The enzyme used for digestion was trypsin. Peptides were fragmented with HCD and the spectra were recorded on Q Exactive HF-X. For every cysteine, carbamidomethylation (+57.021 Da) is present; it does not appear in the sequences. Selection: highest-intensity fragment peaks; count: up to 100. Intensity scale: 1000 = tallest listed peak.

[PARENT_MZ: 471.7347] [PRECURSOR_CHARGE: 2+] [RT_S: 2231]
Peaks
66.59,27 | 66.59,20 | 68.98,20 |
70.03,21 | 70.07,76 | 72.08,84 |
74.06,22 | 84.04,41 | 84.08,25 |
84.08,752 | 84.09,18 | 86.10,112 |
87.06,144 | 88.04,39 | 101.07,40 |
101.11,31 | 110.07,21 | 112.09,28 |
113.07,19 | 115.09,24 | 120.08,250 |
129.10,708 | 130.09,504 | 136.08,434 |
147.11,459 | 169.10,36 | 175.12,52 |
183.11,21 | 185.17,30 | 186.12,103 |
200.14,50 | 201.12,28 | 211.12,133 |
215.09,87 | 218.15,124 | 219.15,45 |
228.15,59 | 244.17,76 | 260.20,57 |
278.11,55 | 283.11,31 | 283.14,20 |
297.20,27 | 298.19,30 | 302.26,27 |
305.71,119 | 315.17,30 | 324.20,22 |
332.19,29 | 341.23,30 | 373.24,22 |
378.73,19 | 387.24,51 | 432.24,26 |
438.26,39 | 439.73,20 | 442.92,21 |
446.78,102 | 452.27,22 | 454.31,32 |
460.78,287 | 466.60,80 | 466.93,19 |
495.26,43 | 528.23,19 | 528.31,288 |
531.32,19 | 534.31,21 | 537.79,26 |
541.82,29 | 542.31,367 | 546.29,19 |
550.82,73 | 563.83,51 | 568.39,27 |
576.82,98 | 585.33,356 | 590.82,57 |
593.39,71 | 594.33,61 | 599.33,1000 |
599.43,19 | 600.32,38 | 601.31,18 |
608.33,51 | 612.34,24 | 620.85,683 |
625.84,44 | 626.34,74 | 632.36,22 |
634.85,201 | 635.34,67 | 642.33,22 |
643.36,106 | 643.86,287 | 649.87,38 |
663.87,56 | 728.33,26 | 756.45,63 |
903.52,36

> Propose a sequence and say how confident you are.
M[Oxidation]YTVGDIK, 98%

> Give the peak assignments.
y1+ = 147.11 | y2+ = 260.20 | y4+ = 432.24 | y5+ = 531.32 | y1-H2O+ = 129.10 | y1-NH3+ = 130.09 | a2+ = 283.11 | prec-CH4SO++ = 439.73 | imm. V = 72.08 | imm. T = 74.06 | imm. K-NH3 = 84.08 | imm. L/I = 86.10 | imm. D = 88.04 | imm. K = 101.11 | imm. Y = 136.08

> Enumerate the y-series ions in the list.
y1, y2, y4 and y5.

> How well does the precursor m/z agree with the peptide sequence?
Referenced to the computed m/z of 471.7337, the error is +2.1 ppm.